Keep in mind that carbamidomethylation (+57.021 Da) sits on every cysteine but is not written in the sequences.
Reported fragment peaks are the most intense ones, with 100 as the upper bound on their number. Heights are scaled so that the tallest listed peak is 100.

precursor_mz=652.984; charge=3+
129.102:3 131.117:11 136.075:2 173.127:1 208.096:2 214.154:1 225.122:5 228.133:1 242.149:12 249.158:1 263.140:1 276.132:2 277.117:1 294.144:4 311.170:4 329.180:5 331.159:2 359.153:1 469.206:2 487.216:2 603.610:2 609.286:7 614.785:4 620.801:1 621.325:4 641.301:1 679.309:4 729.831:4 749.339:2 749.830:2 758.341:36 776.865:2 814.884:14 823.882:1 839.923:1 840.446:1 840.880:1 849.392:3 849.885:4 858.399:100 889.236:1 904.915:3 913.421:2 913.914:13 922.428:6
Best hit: LQSIGTENTEENRRFY (fairly high, 90%)
Formula: C83H129N25O30 | Calculated mass: 1955.9337 Da | Backbone bonds with an ion: 7 of 15 | Neutral mass: 1955.930 Da | Order not fixed by the main ion series: N8-Y16
Peak labels: imm. Y = 136.075, a2 = 214.154, b2-NH3 = 225.122, b2 = 242.149, b3-H2O = 311.170, b3 = 329.180, y9^2+ = 614.785, y10^2+ = 679.309, y11^2+ = 729.831, y12-H2O^2+ = 749.339, y12-NH3^2+ = 749.830, y12^2+ = 758.341, y13^2+ = 814.884, y14-H2O^2+ = 849.392, y14-NH3^2+ = 849.885, y14^2+ = 858.399, y15-H2O^2+ = 913.421, y15-NH3^2+ = 913.914, y15^2+ = 922.428

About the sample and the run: Species of origin: Homo sapiens. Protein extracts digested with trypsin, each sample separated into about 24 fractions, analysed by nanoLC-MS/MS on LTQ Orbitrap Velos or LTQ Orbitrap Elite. Which fragmentation method? HCD.